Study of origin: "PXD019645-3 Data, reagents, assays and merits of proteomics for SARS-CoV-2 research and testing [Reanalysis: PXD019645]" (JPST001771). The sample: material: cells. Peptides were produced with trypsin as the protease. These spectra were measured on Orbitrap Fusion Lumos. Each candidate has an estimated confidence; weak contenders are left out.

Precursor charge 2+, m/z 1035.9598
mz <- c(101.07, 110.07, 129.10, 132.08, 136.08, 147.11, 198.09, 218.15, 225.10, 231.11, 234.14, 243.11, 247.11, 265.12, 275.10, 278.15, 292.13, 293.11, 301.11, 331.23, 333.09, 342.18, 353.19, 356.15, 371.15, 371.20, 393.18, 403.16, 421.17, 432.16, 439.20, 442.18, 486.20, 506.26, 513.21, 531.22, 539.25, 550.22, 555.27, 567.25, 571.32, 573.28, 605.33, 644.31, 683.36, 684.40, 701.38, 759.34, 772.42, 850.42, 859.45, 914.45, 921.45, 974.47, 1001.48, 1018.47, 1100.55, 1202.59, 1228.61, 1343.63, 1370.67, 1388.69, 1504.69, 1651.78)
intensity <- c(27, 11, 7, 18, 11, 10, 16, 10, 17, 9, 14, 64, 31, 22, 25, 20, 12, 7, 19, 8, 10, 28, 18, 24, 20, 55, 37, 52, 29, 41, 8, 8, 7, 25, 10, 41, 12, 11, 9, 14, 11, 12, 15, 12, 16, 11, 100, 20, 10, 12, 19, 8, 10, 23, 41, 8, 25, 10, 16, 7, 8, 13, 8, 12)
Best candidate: EYQFC[+57.0215]DGAVSDDLSIHSK [0.99]
Modifications: carbamidomethylation on C5
Monoisotopic mass: 2069.9000 Da
Error: +2.4 ppm
Bonds covered: 12 of 17
Matched peaks: 147.11 is y1; 234.14 is y2; 371.20 is y3; 571.32 is y5; 684.40 is y6; 914.45 is y8; 1001.48 is y9; 1100.55 is y10; 1228.61 is y12; 1343.63 is y13; 293.11 is b2; 421.17 is b3; 129.10 is y1-H2O; 353.19 is y3-H2O; 275.10 is b2-H2O; 403.16 is b3-H2O; 550.22 is b4-H2O; 265.12 is a2; 393.18 is a3; 333.09 is internal-C[+57.0215]DG; 439.20 is internal-YQF; 101.07 is immonium Q; 110.07 is immonium H; 136.08 is immonium Y